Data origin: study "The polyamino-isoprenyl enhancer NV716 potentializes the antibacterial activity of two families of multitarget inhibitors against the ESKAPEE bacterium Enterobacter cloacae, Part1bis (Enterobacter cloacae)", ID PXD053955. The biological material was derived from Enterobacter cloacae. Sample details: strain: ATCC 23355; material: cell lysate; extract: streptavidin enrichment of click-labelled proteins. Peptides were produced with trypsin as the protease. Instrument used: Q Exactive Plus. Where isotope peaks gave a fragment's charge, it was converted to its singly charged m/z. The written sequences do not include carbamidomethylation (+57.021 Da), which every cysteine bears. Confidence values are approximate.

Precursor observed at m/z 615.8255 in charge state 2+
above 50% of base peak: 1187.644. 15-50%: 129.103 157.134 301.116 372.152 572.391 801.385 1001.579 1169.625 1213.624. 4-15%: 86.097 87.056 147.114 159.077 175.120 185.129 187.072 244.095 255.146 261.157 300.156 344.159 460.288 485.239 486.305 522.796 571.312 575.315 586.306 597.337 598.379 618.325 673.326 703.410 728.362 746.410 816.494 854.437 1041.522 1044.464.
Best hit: GENALKDAK[+43.0058]NK
Chance of being right: 0.50
Competing matches: GENALK[+43.0058]DAKNK [0.35]
From protein: Keratin, type II cytoskeletal 1 (KRT1, P04264); Residues: 433-443; Precursor neutral mass: 1229.636 Da
Ion assignments, assuming the first:
ion	m/z
y1	147.114
y2	261.157
y5	618.325
y9++	522.796
b2	187.072
b3	301.116
b4	372.152
b5	485.239
b7	728.362
y1-H2O	129.103
a2	159.077
a4	344.159
immonium L/I	86.097
immonium N	87.056